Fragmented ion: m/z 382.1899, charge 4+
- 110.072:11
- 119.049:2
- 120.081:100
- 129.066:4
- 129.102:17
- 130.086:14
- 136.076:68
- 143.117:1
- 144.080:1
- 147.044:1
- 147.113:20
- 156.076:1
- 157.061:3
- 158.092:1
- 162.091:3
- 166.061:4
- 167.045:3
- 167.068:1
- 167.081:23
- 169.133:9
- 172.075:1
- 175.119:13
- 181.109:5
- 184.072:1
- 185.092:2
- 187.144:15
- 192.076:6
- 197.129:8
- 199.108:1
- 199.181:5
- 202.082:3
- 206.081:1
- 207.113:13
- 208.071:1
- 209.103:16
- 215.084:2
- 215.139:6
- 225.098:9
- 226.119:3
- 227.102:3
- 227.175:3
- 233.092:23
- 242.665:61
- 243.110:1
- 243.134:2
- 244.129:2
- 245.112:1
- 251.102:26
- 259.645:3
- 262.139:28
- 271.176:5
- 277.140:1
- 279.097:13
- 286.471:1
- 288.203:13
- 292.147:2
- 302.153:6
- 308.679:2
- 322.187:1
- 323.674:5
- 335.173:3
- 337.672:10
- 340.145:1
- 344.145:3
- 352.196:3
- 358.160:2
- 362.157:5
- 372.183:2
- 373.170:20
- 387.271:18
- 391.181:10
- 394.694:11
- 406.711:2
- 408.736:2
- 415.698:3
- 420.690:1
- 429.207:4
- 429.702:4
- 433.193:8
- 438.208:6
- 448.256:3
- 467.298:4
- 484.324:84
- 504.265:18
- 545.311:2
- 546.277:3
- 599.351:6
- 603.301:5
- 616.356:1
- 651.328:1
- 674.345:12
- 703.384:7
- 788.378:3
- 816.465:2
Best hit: SHHALGANSFIEDK
How sure: 0.99
Not ruled out: nothing close
Mods: none
Molecular formula: C66H100N20O22
Calculated mass: 1524.7321 Da
Precursor mass error: -1.1 ppm
Matched intensity: 37%
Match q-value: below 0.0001
Organism: Caulobacter vibrioides
Observed mass: 1524.730 Da
Residues the ladder does not order: S1-H2
Fragment assignments:
147.113,y1
262.139,y2
391.181,y3
504.265,y4
651.328,y5
225.098,b2
362.157,b3
433.193,b4
546.277,b5
603.301,b6
302.153,b6 2+
337.672,b7 2+
788.378,b8
394.694,b8 2+
438.208,b9 2+
129.102,y1-H2O
130.086,y1-NH3
244.129,y2-H2O
245.112,y2-NH3
373.170,y3-H2O
344.145,b3-H2O
429.207,b9-H2O 2+
243.110,GAN internal
322.187,HAL internal
358.160,IED internal
110.072,immonium H
120.081,immonium F

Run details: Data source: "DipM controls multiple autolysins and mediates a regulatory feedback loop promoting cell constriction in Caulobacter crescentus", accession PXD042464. The sample was obtained from Caulobacter vibrioides. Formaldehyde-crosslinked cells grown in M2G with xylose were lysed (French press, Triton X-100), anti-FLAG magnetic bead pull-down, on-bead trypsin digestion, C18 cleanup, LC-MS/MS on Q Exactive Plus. Sample conditions: strain: NA1000 derivative; material: cells; extract: anti-FLAG co-immunoprecipitation after formaldehyde crosslinking. Peptides were produced with trypsin as the protease. MS/MS on Q Exactive Plus, fragmentation by HCD.